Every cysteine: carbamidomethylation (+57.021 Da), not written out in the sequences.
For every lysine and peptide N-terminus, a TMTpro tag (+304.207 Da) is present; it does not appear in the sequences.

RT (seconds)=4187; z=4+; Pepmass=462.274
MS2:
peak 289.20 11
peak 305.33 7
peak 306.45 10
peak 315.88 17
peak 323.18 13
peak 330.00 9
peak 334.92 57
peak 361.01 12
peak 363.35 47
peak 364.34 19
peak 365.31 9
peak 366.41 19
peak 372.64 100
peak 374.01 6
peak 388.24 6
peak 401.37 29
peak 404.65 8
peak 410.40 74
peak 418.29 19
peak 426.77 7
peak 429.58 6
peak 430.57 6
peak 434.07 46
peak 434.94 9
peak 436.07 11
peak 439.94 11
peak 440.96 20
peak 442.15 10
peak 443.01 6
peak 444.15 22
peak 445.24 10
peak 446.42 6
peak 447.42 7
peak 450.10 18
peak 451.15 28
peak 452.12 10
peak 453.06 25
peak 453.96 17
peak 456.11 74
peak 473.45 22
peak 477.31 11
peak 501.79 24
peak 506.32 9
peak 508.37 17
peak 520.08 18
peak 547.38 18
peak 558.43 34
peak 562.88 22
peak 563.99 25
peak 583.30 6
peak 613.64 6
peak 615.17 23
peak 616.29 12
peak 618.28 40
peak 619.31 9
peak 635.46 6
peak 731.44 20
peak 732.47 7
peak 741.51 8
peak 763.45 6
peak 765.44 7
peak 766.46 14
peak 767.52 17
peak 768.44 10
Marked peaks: {"y2 +NR": 289.20, "y3 +E": 418.29, "y4 +E": 547.38, "y5 +A": 618.28, "y6 +L": 731.44, "y6++": 366.41, "b3++ +KAH": 473.45, "b5++ +GL": 558.43, "b5+++": 372.64, "b6++ +L": 615.17, "b6+++": 410.40, "b7+++ +A": 434.07, "y5 13C": 619.31, "y6 13C": 732.47}
Top hit: KAHGLLAEENR
Reliability: high
Next best: none close
Modified residues: only the fixed ones | Explained intensity: 36% | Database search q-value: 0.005

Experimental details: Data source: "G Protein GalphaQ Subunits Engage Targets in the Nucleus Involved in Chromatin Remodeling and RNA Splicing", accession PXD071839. The sample comes from Homo sapiens. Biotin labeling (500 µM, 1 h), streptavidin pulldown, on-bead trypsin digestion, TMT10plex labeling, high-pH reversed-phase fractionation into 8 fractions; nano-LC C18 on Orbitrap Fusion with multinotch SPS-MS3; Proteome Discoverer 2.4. Conditions of this sample: strain: HEK293A; material: cells; extract: streptavidin pulldown of biotinylated proteins; multiplexed conditions: Galphaq(Q209L)-TurboID, Galphaq(wild type)-TurboID, TurboID-CaaX control. The proteins had been digested by trypsin. The spectra come from Orbitrap Fusion, and fragmentation was by CID. Fragment masses are of low resolution, good to about 0.5 m/z.